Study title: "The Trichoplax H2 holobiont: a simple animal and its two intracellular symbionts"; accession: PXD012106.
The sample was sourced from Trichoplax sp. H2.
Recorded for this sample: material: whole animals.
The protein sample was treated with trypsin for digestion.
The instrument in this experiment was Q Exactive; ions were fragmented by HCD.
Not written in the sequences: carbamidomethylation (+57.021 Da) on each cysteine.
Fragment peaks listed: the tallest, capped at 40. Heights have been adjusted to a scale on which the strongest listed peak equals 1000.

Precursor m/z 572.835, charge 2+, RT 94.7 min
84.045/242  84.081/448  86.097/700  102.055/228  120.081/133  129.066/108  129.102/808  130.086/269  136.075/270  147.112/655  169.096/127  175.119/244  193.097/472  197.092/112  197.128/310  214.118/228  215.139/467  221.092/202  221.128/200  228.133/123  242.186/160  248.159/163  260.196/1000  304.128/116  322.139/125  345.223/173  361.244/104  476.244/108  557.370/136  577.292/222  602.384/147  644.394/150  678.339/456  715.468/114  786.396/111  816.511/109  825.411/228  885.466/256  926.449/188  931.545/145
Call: VNDTIKVDLK (very high, 99%)
Modified residues: none
Molecular formula: C50H89N13O17
Monoisotopic mass: 1143.6499 Da
Cleavages seen: 6 of 9
Measured neutral mass: 1143.655 Da
Order taken from the database: V1-N2, K6-D8
Labelled peaks: 260.196 is y2, 129.102 is y1-H2O, 86.097 is L/I immonium, 147.112 is y1, 84.081 is K-NH3 immonium, 130.086 is y1-NH3, 885.466 is b8, 214.118 is b2, 242.186 is y2-H2O, 602.384 is y5, 931.545 is y8, 715.468 is y6, 197.092 is b2-NH3, 816.511 is y7
Probable co-eluting peptide: GYTFTTTAER [z=2] - 175.119 is y1, 221.092 is b2, 322.139 is b3, 476.244 is y4, 577.292 is y5, 678.339 is y6, 825.411 is y7, 926.449 is y8